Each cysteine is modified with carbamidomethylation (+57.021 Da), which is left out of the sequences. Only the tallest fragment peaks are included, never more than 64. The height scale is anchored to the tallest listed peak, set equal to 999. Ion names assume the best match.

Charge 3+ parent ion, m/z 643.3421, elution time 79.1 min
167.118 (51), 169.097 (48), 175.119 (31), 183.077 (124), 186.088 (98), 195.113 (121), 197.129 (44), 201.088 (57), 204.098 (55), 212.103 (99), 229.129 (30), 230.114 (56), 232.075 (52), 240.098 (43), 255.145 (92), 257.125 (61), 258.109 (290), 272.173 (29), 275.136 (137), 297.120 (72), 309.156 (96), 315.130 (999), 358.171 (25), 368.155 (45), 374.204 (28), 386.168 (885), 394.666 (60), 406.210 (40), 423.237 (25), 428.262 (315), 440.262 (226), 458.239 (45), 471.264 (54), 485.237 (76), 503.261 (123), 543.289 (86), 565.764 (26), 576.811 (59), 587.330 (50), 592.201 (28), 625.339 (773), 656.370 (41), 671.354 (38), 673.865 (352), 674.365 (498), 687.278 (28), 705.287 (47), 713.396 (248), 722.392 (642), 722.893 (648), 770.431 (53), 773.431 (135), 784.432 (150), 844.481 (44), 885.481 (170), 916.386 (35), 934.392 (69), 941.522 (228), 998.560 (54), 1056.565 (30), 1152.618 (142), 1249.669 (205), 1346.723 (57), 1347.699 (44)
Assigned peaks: y1 (175.119) | y2 (272.173) | y4 (440.262) | y5 (587.330) | y6 (674.365) | y7 (773.431) | y9 (941.522) | y9++ (471.264) | y11 (1152.618) | y11++ (576.811) | y12 (1249.669) | y12++ (625.339) | y13 (1346.723) | y13++ (673.865) | y14++ (722.392) | b2 (201.088) | b3 (258.109) | b4 (315.130) | b5 (386.168) | b6 (485.237) | y2-NH3 (255.145) | y4-NH3 (423.237) | b2-H2O (183.077) | b3-H2O (240.098) | b4-H2O (297.120) | b5-H2O (368.155) | a3 (230.114) | a5 (358.171) | internal PP-CO (167.118) | internal PA (169.097) | internal AGG (186.088) | internal PP (195.113) | internal VP (197.129) | internal PN (212.103) | internal AGGA (257.125) | internal PPN (309.156) | internal PPPN (406.210) | internal PPPPN (503.261) | y14++ isotope (722.893)
Peptide call: (+42.01)-SAGGAVPPPPNPAVSFPAPR, probability 99%
Elemental formula: C88H134N24O25 | Theoretical neutral mass: 1926.9952 Da | Matched intensity: 80% | Cleavages seen: 15 of 19 | From protein: Protein MAL2 (Mal2, Q8BI08) | Location: 2-21 | Protein's organism: Mus musculus | Measured neutral mass: 1927.004 Da

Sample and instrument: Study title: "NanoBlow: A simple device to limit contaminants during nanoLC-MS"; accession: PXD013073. Sampled organism(s): Mus musculus. The study tests a simple gas-curtain device (NanoBlow) that keeps contaminant ions out of the mass spectrometer inlet during nanoLC-MS. A mouse brain tryptic digest was injected repeatedly at two peptide loads to follow contaminant build-up and peptide identifications over many injections. Whole mouse brain lysed in SDC, reduced/alkylated, trypsin digested, HLB-SPE cleanup; Easy-nLC 1000 with 7 cm C18-AQ column, 12 or 120 min gradients, Q Exactive positive mode, top-15 DDA HCD. The sample: material: brain tryptic digest; dose: 100 ng peptide injected. The peptides result from digestion with trypsin. MS2 spectra: HCD, acquired on Q Exactive.